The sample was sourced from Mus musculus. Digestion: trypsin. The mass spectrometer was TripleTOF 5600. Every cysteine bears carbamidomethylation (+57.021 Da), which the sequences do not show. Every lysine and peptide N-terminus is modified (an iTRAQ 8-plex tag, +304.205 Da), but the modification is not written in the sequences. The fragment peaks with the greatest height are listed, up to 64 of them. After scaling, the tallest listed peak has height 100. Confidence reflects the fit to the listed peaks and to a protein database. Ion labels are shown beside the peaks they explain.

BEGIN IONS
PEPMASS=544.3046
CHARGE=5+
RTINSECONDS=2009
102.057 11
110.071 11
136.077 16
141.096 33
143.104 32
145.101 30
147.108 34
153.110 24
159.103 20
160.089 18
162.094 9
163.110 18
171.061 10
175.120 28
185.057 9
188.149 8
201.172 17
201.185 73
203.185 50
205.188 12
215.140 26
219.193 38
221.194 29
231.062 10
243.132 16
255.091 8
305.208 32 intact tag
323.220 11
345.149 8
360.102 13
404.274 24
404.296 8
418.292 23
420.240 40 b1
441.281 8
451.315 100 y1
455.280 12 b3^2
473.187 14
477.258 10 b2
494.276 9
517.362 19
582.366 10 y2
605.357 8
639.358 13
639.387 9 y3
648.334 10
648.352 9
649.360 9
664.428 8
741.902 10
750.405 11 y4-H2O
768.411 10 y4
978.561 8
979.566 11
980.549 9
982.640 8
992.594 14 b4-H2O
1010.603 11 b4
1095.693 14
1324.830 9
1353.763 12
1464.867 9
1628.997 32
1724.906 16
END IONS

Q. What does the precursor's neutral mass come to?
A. 2716.487 Da, obtained as 5 × (m/z − 1.00728).

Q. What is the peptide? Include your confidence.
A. DGKTLNDELEIIEGMK
Estimated confidence: 0.99